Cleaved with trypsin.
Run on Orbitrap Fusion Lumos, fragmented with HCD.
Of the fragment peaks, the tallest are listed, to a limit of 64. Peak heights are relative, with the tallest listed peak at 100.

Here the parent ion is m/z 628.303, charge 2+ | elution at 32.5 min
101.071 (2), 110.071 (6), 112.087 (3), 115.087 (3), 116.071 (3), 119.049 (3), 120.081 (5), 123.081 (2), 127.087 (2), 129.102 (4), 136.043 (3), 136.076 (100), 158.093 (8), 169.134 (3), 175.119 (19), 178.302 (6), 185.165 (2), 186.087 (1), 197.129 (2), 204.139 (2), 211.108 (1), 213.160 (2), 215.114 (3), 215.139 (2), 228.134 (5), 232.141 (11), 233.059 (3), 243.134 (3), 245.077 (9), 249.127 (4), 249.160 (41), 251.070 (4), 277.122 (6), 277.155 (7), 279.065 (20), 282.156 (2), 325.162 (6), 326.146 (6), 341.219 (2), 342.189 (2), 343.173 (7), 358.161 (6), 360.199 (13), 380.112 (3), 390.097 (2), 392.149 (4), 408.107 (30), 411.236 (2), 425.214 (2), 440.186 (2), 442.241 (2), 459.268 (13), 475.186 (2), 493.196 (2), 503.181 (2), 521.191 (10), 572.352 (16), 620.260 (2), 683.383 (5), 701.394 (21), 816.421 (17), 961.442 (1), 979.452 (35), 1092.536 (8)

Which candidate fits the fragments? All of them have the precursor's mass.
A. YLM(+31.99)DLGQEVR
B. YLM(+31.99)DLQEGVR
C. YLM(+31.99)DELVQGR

Candidate C: YLM(+31.99)DELVQGR.

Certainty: high
Peak annotations: 175.119 -> y1 | 232.141 -> y2 | 360.199 -> y3 | 459.268 -> y4 | 572.352 -> y5 | 701.394 -> y6 | 816.421 -> y7 | 979.452 -> y8 | 1092.536 -> y9 | 277.155 -> b2 | 440.186 -> b3 | 158.093 -> y1-NH3 | 215.114 -> y2-NH3 | 342.189 -> y3-H2O | 343.173 -> y3-NH3 | 442.241 -> y4-NH3 | 683.383 -> y6-H2O | 961.442 -> y8-H2O | 249.160 -> a2 | 185.165 -> int. LV-CO | 186.087 -> int. QG | 213.160 -> int. LV | 215.139 -> int. EL-CO | 228.134 -> int. VQ | 243.134 -> int. EL | 245.077 -> int. DE | 249.127 -> int. LM(+31.99)-CO | 251.070 -> int. M(+31.99)D-CO | 277.122 -> int. LM(+31.99) | 279.065 -> int. M(+31.99)D | 341.219 -> int. LVQ | 358.161 -> int. DEL | 390.097 -> int. M(+31.99)DE-H2O | 392.149 -> int. LM(+31.99)D | 408.107 -> int. M(+31.99)DE | 521.191 -> int. LM(+31.99)DE | 101.071 -> imm. Q | 112.087 -> imm. R-NH3 | 136.076 -> imm. Y